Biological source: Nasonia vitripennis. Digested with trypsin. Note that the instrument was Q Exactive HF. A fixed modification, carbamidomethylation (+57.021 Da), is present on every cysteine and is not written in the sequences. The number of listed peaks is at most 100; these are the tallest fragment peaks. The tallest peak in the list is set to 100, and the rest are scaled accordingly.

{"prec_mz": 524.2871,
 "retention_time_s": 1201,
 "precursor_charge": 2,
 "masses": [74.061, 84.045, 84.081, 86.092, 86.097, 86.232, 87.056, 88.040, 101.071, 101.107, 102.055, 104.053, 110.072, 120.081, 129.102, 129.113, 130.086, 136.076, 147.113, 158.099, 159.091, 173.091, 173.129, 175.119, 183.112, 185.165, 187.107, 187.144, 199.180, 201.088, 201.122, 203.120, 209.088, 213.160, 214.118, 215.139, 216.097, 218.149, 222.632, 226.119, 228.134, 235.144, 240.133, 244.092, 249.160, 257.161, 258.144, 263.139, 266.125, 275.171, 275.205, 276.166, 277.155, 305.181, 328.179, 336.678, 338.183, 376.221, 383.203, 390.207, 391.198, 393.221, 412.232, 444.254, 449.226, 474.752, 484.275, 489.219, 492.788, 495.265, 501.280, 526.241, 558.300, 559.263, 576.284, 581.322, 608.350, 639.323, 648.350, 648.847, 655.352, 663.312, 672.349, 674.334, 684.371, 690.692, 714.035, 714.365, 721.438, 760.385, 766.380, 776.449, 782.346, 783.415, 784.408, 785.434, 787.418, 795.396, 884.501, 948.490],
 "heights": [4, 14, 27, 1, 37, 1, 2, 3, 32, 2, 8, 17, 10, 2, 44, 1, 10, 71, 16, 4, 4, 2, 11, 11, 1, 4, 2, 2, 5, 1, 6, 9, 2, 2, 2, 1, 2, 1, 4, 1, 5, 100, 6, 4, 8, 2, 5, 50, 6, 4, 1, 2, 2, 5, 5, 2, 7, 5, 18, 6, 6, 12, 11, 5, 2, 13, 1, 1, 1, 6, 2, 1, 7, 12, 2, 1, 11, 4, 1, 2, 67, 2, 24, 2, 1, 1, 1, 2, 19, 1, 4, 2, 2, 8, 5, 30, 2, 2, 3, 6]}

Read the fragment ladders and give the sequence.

Neutral precursor mass: 1046.560 Da, from m/z 524.2871 at charge 2+.

y ions in order from the C-terminus, measured from water plus a proton (19.018):
y1 147.113: +128.095 = K
y2 275.171: +128.058 = Q
y3 412.232: +137.061 = H
y4 559.263: +147.031 = M(+15.99)
y5 672.349: +113.086 = L/I
y6 785.434: +113.085 = L/I
y7 948.490: +163.056 = Y
Step from the last y ion to MH+: 99.08 = V

Here is the b series, read from the N-terminus and starting from a proton (1.007):
b2 263.139: +262.132 = possibly V + Y
b3 376.221: +113.082 = L/I

The peptide comes out as VYIIM[+15.9949]HQK, calculated mass 1046.558 Da. Telling L from I takes more than these masses.

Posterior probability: 99%
Explained peaks: y1 (147.113), y2 (275.171), y3 (412.232), y4 (559.263), y5 (672.349), y5^2 (336.678), y6 (785.434), y6^2 (393.221), y7 (948.490), y7^2 (474.752), b2 (263.139), b3 (376.221), y1-H2O (129.102), y1-NH3 (130.086), y2-H2O (257.161), y2-NH3 (258.144), y4-CH4SO (495.265), y5-CH4SO (608.350), y6-CH4SO (721.438), y7-CH4SO (884.501), a2 (235.144), internal YI-CO (249.160), internal HQ (266.125), internal YI (277.155), internal IM[+15.9949]HQ (526.241), Q-NH3 immonium (84.045), K-NH3 immonium (84.081), L/I immonium (86.097), Q immonium (101.071), K immonium (101.107), M immonium (104.053), H immonium (110.072), Y immonium (136.076)